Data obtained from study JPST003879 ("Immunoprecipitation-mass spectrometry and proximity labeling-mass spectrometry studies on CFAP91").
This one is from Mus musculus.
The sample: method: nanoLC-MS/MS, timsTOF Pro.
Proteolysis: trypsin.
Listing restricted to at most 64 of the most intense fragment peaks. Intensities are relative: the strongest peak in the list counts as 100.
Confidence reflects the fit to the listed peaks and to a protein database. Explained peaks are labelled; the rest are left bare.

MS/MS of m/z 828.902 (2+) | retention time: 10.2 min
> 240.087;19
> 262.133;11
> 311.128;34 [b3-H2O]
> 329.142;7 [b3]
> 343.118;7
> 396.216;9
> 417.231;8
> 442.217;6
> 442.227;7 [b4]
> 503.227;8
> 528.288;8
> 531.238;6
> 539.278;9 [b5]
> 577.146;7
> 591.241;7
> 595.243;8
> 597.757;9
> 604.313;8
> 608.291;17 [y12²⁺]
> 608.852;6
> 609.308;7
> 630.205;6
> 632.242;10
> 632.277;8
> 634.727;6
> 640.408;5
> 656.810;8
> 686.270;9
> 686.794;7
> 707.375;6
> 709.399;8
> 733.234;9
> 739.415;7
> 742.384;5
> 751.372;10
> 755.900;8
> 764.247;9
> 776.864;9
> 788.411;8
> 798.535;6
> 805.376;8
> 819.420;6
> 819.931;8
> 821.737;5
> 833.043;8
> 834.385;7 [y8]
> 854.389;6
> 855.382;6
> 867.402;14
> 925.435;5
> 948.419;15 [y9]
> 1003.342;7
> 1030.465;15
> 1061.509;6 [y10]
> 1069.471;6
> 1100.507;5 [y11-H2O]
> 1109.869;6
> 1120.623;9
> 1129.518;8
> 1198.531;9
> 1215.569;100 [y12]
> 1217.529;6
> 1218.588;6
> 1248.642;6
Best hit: [Carbamidomethyl]-EAAIPGLNEDEVASGK (prob. 0.35) or something unlisted (prob. 0.65)